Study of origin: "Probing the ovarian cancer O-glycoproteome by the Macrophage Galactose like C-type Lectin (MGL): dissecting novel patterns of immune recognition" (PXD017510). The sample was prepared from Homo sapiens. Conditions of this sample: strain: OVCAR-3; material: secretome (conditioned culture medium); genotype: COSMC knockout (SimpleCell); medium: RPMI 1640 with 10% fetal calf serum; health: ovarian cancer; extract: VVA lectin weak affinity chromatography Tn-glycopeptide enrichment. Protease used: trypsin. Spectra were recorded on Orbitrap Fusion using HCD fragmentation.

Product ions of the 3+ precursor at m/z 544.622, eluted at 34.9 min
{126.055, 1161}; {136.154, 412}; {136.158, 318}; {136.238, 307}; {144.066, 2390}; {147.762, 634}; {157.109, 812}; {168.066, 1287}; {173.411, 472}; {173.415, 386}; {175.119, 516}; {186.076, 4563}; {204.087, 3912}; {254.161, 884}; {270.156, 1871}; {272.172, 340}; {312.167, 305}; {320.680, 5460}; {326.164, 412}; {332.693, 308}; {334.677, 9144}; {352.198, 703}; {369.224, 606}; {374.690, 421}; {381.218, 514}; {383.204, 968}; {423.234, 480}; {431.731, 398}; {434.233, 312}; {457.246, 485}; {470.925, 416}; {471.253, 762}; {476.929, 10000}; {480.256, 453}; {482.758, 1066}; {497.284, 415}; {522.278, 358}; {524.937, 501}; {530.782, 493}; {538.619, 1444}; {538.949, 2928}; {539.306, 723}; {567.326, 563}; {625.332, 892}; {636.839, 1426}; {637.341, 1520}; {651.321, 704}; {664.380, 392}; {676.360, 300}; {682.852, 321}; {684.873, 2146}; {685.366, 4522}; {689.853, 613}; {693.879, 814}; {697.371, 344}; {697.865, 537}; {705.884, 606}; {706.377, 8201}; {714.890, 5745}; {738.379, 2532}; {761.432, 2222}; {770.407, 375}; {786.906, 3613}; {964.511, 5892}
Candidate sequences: {"RPEREPPPT[HexNAc]PPR": 0.90}
PTMs: an N-acetylhexosamine on T9; Calculated monoisotopic mass: 1630.8427 Da; Share of listed intensity explained: 35%; Backbone bonds with an ion: 11 of 11; From protein: Protein HEG homolog 1 (HEG1, Q9ULI3); Taxon: Homo sapiens; Order not fixed by the main ion series: none
Fragment matches: y1-H2O 157.109; y1 175.119; b2 254.161; b4 2+ 270.156; y2 272.172; b5-NH3 2+ 326.164; b5 2+ 334.677; y3-NH3 352.198; y3 369.224; b6-NH3 2+ 374.690; b3 383.204; b7 2+ 431.731; y6 2+ 434.233; b8-H2O 2+ 471.253; b8 2+ 480.256; y7 2+ 482.758; b4-NH3 522.278; parent-H2O 3+ 538.619; parent-NH3 3+ 538.949; b4 539.306; y9 2+ 625.332; b5-NH3 651.321; y10 2+ 689.853; y11 2+ 738.379; y5 770.407; y7 964.511